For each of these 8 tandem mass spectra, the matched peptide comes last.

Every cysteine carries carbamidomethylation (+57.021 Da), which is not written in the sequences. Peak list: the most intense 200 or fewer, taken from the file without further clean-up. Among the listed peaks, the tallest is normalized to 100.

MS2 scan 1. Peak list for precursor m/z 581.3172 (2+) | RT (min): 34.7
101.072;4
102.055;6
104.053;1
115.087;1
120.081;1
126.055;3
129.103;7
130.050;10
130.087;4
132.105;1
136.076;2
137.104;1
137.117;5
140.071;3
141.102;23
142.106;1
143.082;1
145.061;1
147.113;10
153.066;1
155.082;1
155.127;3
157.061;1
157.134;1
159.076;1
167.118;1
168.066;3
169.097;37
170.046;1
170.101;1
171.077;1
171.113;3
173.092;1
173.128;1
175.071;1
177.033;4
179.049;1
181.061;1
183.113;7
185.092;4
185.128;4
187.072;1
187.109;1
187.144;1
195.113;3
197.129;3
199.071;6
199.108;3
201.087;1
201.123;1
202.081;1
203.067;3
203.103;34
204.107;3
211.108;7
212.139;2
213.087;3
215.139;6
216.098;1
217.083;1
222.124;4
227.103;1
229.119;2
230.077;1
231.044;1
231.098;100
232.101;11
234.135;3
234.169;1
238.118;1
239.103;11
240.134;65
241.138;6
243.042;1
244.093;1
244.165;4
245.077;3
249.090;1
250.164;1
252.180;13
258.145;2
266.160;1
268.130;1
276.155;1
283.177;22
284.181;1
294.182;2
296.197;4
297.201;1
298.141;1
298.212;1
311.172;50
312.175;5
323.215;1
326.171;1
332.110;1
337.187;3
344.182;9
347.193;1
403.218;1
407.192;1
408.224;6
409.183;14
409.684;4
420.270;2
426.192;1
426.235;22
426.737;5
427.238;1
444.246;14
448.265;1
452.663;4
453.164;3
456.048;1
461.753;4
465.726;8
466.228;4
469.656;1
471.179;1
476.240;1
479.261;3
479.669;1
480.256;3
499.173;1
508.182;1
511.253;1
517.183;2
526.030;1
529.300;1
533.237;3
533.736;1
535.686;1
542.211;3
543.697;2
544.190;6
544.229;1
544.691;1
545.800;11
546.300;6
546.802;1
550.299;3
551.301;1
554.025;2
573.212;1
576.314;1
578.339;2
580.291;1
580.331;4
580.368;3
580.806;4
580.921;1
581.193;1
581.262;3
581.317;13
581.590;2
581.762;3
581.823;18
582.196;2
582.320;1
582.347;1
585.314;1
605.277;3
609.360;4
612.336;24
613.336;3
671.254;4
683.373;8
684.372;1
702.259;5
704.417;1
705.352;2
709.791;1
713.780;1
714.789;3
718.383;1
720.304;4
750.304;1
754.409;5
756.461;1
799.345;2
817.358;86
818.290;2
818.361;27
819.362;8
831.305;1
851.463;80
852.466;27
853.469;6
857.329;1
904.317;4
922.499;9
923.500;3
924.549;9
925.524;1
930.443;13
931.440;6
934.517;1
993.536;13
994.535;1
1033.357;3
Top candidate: APAAPAAAPPAEK (prob. 99%)
Marked peaks: {"147.113": "y1", "276.155": "y2", "347.193": "y3", "444.246": "y4", "612.336": "y6", "683.373": "y7", "754.409": "y8", "851.463": "y9", "426.235": "y9^2", "922.499": "y10", "461.753": "y10^2", "993.536": "y11", "545.800": "y12^2", "169.097": "b2", "240.134": "b3", "311.172": "b4", "408.224": "b5", "479.261": "b6", "550.299": "b7", "718.383": "b9", "129.103": "y1-H2O", "130.087": "y1-NH3", "258.145": "y2-H2O", "222.124": "b3-H2O", "141.102": "a2", "212.139": "a3", "283.177": "a4", "581.317": "prec^2", "115.087": "int. AA-CO", "143.082": "int. AA", "167.118": "int. PP-CO", "173.092": "int. AE-CO", "195.113": "int. PP", "201.087": "int. AE", "298.141": "int. PAE", "337.187": "int. PAAP", "102.055": "immonium E", "142.106": "a2+i", "170.101": "b2+i", "241.138": "b3+i", "284.181": "a4+i", "312.175": "b4+i", "426.737": "y9^2+i", "427.238": "y9^2+2i", "546.300": "y12^2+i", "546.802": "y12^2+2i", "551.301": "b7+i", "581.823": "prec^2+i", "582.320": "prec^2+2i", "613.336": "y6+i", "684.372": "y7+i", "852.466": "y9+i", "853.469": "y9+2i", "923.500": "y10+i", "994.535": "y11+i"}

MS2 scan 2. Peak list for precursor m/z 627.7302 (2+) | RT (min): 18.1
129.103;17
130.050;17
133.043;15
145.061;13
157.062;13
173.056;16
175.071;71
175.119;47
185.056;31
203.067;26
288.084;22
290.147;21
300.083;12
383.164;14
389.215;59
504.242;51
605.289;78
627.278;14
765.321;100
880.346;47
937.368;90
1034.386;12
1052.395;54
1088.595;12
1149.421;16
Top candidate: DSN(+0.98)GDCTDVDR (prob. 99%)
Marked peaks: {"175.119": "y1", "290.147": "y2", "389.215": "y3", "504.242": "y4", "605.289": "y5", "765.321": "y6", "383.164": "y6^2", "880.346": "y7", "937.368": "y8", "1052.395": "y9", "203.067": "b2", "1034.386": "y9-H2O", "185.056": "b2-H2O", "300.083": "b3-H2O", "175.071": "a2", "145.061": "int. N(+0.98)G-CO", "173.056": "int. N(+0.98)G", "288.084": "int. N(+0.98)GD", "133.043": "immonium C(cam)"}

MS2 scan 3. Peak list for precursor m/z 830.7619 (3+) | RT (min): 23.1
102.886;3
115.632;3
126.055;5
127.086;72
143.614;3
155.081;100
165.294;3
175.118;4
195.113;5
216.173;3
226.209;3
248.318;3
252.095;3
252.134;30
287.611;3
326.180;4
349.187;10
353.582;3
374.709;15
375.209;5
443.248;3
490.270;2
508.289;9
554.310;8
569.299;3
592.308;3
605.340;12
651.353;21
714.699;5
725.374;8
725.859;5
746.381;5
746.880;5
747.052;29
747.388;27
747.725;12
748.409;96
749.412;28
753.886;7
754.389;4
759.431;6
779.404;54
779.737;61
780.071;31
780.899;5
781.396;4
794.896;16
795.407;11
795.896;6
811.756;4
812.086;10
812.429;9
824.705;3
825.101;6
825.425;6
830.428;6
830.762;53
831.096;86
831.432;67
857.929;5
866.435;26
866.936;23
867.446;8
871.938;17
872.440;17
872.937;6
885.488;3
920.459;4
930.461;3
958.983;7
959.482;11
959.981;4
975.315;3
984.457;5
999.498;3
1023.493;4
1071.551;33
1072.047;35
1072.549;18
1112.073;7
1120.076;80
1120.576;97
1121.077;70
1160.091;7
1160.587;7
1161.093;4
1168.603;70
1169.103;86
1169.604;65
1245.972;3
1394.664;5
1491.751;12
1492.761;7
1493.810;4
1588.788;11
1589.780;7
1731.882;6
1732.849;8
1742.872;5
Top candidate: GPPPPQGKPQGPPQQGGHPPPPQGR (prob. 99%)
Marked peaks: {"175.118": "y1", "554.310": "y5", "651.353": "y6", "326.180": "y6^2", "748.409": "y7", "374.709": "y7^2", "999.498": "y10", "725.374": "y14^2", "753.886": "y15^2", "1731.882": "y17", "866.435": "y17^2", "958.983": "y19^2", "1071.551": "y21^2", "1120.076": "y22^2", "747.052": "y22^3", "1168.603": "y23^2", "779.404": "y23^3", "811.756": "y24^3", "155.081": "b2", "252.134": "b3", "349.187": "b4", "1491.751": "b15", "746.381": "b15^2", "1742.872": "b18", "871.938": "b18^2", "920.459": "b19^2", "857.929": "y17-NH3^2", "1160.091": "y23-NH3^2", "1588.788": "b17-NH3", "794.896": "b17-NH3^2", "127.086": "a2", "830.762": "prec^3", "195.113": "int. PP", "508.289": "int. PPQGK", "605.340": "int. PPPQGK", "375.209": "y7^2+i", "746.880": "b15^2+i", "747.388": "y22^3+i", "747.725": "y22^3+2i", "749.412": "y7+i", "754.389": "y15^2+i", "779.737": "y23^3+i", "780.071": "y23^3+2i", "812.086": "y24^3+i", "831.096": "prec^3+i", "831.432": "prec^3+2i", "866.936": "y17^2+i", "872.440": "b18^2+i", "872.937": "b18^2+2i", "959.482": "y19^2+i", "959.981": "y19^2+2i", "1072.047": "y21^2+i", "1072.549": "y21^2+2i", "1120.576": "y22^2+i", "1121.077": "y22^2+2i", "1160.587": "y23-NH3^2+i", "1161.093": "y23-NH3^2+2i", "1169.103": "y23^2+i", "1169.604": "y23^2+2i", "1492.761": "b15+i", "1589.780": "b17-NH3+i"}

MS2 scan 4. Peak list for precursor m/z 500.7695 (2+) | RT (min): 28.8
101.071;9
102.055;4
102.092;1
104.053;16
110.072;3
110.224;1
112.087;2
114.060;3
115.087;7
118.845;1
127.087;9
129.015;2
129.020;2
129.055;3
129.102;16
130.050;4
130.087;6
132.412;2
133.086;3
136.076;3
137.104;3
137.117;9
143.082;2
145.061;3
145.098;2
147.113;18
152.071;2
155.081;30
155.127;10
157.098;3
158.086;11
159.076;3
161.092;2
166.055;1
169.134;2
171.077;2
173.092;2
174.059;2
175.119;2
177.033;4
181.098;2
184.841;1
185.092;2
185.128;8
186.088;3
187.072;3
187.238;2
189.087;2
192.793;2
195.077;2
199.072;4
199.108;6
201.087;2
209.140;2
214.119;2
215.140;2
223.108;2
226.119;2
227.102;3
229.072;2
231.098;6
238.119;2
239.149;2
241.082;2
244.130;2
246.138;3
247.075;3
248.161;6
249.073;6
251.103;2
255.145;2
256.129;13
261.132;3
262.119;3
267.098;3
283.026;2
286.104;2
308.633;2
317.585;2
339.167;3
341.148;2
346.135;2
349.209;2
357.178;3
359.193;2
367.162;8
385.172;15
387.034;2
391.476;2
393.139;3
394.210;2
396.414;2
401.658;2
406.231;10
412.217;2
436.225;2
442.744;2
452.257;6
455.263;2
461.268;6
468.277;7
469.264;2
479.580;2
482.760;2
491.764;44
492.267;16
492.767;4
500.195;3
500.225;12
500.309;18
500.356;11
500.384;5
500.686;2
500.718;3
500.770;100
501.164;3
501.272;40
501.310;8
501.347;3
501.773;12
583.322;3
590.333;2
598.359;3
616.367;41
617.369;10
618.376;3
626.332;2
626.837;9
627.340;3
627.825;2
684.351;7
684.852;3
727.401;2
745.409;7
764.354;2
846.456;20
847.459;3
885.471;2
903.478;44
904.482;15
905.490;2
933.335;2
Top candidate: PGTEPLGTTK (prob. 99%)
Marked peaks: {"147.113": "y1", "248.161": "y2", "349.209": "y3", "406.231": "y4", "616.367": "y6", "745.409": "y7", "846.456": "y8", "903.478": "y9", "155.081": "b2", "256.129": "b3", "385.172": "b4", "129.102": "y1-H2O", "130.087": "y1-NH3", "598.359": "y6-H2O", "727.401": "y7-H2O", "885.471": "y9-H2O", "238.119": "b3-H2O", "367.162": "b4-H2O", "127.087": "a2", "357.178": "a4", "491.764": "prec-H2O^2", "500.770": "prec^2", "159.076": "int. GT", "199.108": "int. EP-CO", "227.102": "int. EP", "231.098": "int. TE", "102.055": "immonium E", "492.267": "prec-H2O^2+i", "492.767": "prec-H2O^2+2i", "501.272": "prec^2+i", "501.773": "prec^2+2i", "617.369": "y6+i", "618.376": "y6+2i", "847.459": "y8+i", "904.482": "y9+i", "905.490": "y9+2i"}

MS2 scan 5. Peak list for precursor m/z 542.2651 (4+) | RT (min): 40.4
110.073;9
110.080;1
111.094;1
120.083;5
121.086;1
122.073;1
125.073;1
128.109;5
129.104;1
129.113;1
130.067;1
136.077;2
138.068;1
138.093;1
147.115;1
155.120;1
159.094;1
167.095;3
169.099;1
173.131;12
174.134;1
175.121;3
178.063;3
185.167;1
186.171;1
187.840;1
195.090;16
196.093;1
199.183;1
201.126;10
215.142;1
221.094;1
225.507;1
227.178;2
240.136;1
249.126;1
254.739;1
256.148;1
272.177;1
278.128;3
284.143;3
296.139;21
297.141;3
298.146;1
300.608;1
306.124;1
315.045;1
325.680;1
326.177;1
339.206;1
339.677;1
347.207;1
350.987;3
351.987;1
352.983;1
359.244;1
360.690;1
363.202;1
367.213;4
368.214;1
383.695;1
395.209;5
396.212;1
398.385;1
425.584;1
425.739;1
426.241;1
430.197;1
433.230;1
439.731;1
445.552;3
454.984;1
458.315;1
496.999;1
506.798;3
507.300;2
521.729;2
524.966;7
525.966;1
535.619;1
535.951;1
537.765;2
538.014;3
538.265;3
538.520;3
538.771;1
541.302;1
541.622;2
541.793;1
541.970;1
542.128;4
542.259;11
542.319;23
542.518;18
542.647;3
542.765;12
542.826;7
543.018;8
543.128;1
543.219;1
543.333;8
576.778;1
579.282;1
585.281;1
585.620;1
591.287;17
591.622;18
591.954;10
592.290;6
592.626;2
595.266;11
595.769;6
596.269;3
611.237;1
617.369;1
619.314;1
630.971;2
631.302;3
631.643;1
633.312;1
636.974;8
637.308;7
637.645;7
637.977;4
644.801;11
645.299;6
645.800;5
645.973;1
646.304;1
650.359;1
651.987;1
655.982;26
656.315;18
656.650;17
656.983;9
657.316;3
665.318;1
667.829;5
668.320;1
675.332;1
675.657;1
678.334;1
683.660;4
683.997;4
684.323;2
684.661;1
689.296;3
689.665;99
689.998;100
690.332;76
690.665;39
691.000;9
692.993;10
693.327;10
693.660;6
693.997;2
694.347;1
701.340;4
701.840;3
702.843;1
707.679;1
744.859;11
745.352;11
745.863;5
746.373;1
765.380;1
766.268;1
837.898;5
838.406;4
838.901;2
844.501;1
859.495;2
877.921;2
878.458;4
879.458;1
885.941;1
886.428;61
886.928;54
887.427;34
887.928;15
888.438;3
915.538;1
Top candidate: VTGHPWSLVFCTSRDGFSL (prob. 99%)
Marked peaks: {"694.347": "y6", "521.729": "y9^2", "595.266": "y10^2", "644.801": "y11^2", "701.340": "y12^2", "744.859": "y13^2", "837.898": "y14^2", "886.428": "y15^2", "636.974": "y16^3", "655.982": "y17^3", "689.665": "y18^3", "201.126": "b2", "395.209": "b4", "678.334": "b6", "339.677": "b6^2", "765.380": "b7", "878.458": "b8", "439.731": "b8^2", "877.921": "y15-NH3^2", "240.136": "b3-H2O", "684.323": "b12-H2O^2", "173.131": "a2", "537.765": "prec-H2O^4", "538.014": "prec-NH3^4", "110.073": "immonium H", "120.083": "immonium F", "129.113": "immonium R", "159.094": "immonium W", "121.086": "immonium F+i", "174.134": "a2+i", "396.212": "b4+i", "538.265": "prec-NH3^4+i", "538.520": "prec-NH3^4+2i", "538.771": "prec-NH3^4+3i", "595.769": "y10^2+i", "596.269": "y10^2+2i", "637.308": "y16^3+i", "637.645": "y16^3+2i", "637.977": "y16^3+3i", "645.299": "y11^2+i", "645.800": "y11^2+2i", "646.304": "y11^2+3i", "656.315": "y17^3+i", "656.650": "y17^3+2i", "656.983": "y17^3+3i", "689.998": "y18^3+i", "690.332": "y18^3+2i", "690.665": "y18^3+3i", "701.840": "y12^2+i", "838.406": "y14^2+i", "838.901": "y14^2+2i", "879.458": "b8+i", "886.928": "y15^2+i", "887.427": "y15^2+2i", "887.928": "y15^2+3i"}

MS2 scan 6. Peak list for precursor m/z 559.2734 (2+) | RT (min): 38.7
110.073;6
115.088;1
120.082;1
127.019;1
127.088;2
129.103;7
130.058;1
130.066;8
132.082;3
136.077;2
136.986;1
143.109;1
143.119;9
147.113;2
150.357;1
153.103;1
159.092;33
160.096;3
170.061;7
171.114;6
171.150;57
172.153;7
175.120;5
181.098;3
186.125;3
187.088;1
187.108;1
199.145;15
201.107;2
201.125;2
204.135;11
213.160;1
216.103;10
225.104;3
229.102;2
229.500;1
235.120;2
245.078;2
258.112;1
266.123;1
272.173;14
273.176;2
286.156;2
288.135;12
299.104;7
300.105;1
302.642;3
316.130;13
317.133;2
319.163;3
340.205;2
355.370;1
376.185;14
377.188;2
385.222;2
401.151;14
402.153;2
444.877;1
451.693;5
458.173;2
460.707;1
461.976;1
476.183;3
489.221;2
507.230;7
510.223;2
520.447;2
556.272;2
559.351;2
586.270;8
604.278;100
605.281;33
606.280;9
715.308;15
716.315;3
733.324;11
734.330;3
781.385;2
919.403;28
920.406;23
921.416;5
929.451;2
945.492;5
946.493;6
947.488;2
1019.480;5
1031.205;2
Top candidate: VVWEPMGDGK (prob. 99%)
Marked peaks: {"147.113": "y1", "204.135": "y2", "319.163": "y3", "376.185": "y4", "507.230": "y5", "604.278": "y6", "302.642": "y6^2", "733.324": "y7", "919.403": "y8", "199.145": "b2", "385.222": "b3", "129.103": "y1-H2O", "186.125": "y2-H2O", "187.108": "y2-NH3", "489.221": "y5-H2O", "586.270": "y6-H2O", "715.308": "y7-H2O", "451.693": "y8-NH3^2", "781.385": "b7-H2O", "171.150": "a2", "201.107": "int. PM-CO", "229.102": "int. PM", "286.156": "int. VW", "288.135": "int. WE-CO", "316.130": "int. WE", "401.151": "int. PMGD", "458.173": "int. PMGDG", "159.092": "immonium W", "160.096": "immonium W+i", "172.153": "a2+i", "317.133": "int. WE+i", "377.188": "y4+i", "402.153": "int. PMGD+i", "605.281": "y6+i", "606.280": "y6+2i", "716.315": "y7-H2O+i", "734.330": "y7+i", "920.406": "y8+i", "921.416": "y8+2i"}

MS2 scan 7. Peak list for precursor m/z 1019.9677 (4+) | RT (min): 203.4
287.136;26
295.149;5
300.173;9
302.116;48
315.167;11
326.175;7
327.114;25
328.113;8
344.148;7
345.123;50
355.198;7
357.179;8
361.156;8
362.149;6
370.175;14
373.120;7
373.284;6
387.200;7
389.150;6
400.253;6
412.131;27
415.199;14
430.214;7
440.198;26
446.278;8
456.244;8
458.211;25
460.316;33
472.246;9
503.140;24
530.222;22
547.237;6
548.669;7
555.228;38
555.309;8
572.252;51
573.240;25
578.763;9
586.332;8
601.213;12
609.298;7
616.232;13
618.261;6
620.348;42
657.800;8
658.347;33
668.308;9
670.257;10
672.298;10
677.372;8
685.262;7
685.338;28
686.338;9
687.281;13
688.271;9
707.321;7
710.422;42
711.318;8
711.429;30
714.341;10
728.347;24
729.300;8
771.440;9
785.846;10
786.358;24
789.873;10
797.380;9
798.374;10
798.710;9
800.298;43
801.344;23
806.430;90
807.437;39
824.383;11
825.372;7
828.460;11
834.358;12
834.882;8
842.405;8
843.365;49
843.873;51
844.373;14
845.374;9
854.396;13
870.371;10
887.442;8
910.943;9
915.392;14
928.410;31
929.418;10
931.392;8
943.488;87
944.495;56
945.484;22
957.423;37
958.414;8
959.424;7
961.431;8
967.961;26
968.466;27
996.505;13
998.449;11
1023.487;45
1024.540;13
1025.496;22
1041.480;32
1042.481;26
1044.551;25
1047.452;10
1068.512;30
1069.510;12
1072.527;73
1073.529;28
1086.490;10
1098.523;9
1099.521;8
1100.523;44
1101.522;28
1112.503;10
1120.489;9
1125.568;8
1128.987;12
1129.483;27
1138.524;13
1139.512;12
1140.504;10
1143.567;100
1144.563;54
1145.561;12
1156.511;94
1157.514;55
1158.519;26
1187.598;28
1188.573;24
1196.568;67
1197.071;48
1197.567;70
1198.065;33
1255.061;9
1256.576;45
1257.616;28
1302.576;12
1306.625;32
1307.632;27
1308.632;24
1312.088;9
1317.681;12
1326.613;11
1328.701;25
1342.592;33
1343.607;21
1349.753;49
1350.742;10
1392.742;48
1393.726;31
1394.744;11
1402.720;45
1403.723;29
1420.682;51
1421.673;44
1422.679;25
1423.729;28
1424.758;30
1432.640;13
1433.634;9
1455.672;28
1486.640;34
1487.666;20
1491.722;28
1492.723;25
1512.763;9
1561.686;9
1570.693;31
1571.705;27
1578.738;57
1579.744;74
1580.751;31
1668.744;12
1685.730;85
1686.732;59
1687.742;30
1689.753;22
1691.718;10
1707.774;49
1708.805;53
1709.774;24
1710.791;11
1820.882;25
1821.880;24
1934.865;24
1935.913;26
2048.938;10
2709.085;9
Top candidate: AQSTCHDKLDWLDDPCSLNIESANYAEHWCSLLK (prob. 99%)
Marked peaks: {"373.284": "y3", "460.316": "y4", "620.348": "y5", "806.430": "y6", "943.488": "y7", "472.246": "y7^2", "315.167": "y7^3", "1072.527": "y8", "1143.567": "y9", "1306.625": "y10", "1420.682": "y11", "1491.722": "y12", "1578.738": "y13", "789.873": "y13^2", "1707.774": "y14", "854.396": "y14^2", "1820.882": "y15", "910.943": "y15^2", "967.961": "y16^2", "1196.568": "y20^2", "287.136": "b3", "685.262": "b6", "800.298": "b7", "928.410": "b8", "1041.480": "b9", "1156.511": "b10", "578.763": "b10^2", "1342.592": "b11", "1455.672": "b12", "728.347": "b12^2", "1570.693": "b13", "785.846": "b13^2", "1685.730": "b14", "843.365": "b14^2", "1128.987": "b19^2", "1125.568": "y9-H2O", "1689.753": "y14-H2O", "1139.512": "y19-NH3^2", "1302.576": "y22-H2O^2", "370.175": "b4-H2O", "1023.487": "b9-H2O", "834.358": "b14-H2O^2", "1120.489": "b19-NH3^2", "300.173": "int. WL", "302.116": "int. DW", "327.114": "int. PCS-H2O", "328.113": "int. DDP", "344.148": "int. LDD", "345.123": "int. PCS", "357.179": "int. NIE", "361.156": "int. CSL", "373.120": "int. DPC", "415.199": "int. LDW", "458.211": "int. PCSL", "547.237": "int. WCSL", "572.252": "int. PCSLN", "685.338": "int. PCSLNI", "686.338": "int. PCSLNI+i", "807.437": "y6+i", "843.873": "b14^2+i", "844.373": "b14^2+2i", "929.418": "b8+i", "944.495": "y7+i", "968.466": "y16^2+i", "1042.481": "b9+i", "1073.529": "y8+i", "1129.483": "b19^2+i", "1144.563": "y9+i", "1145.561": "y9+2i", "1157.514": "b10+i", "1158.519": "b10+2i", "1197.071": "y20^2+i", "1197.567": "y20^2+2i", "1198.065": "y20^2+3i", "1307.632": "y10+i", "1308.632": "y10+2i", "1421.673": "y11+i", "1422.679": "y11+2i", "1492.723": "y12+i", "1571.705": "b13+i", "1579.744": "y13+i", "1580.751": "y13+2i", "1686.732": "b14+i", "1687.742": "b14+2i", "1821.880": "y15+i"}

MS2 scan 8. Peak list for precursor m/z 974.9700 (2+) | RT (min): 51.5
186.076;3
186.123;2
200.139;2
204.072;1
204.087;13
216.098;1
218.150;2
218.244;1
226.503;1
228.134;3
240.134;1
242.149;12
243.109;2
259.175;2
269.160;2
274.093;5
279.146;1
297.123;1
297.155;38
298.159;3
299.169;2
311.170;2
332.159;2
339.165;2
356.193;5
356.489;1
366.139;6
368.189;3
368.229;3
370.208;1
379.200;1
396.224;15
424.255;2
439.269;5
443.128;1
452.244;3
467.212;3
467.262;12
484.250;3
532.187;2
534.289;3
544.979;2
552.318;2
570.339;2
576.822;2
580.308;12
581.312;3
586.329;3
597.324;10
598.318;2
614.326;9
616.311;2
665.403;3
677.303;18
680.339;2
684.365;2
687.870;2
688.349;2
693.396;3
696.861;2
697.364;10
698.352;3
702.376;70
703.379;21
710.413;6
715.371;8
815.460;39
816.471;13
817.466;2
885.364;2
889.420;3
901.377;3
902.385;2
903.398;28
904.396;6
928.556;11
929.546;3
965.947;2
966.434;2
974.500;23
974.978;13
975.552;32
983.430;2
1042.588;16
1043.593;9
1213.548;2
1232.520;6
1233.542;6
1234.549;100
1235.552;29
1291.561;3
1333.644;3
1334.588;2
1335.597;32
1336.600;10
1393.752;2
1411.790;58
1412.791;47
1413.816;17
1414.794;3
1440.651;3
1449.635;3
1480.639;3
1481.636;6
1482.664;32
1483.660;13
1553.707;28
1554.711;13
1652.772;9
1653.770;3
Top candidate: PAQVAFTPYAPEPGSTCR (prob. 90%)
Marked peaks: {"677.303": "y6", "903.398": "y8", "1234.549": "y11", "1335.597": "y12", "1482.664": "y13", "1553.707": "y14", "1652.772": "y15", "297.155": "b3", "396.224": "b4", "467.262": "b5", "614.326": "b6", "715.371": "b7", "279.146": "b3-H2O", "379.200": "b4-NH3", "697.364": "b7-H2O", "698.352": "b7-NH3", "269.160": "a3", "368.229": "a4", "439.269": "a5", "200.139": "int. QV-CO", "228.134": "int. QV", "299.169": "int. AQV", "332.159": "int. PYA", "370.208": "int. AQVA", "298.159": "b3+i", "904.396": "y8+i", "1235.552": "y11+i", "1336.600": "y12+i", "1483.660": "y13+i", "1554.711": "y14+i", "1653.770": "y15+i"}

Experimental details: This sample is of Homo sapiens origin. Fragmentation used: HCD.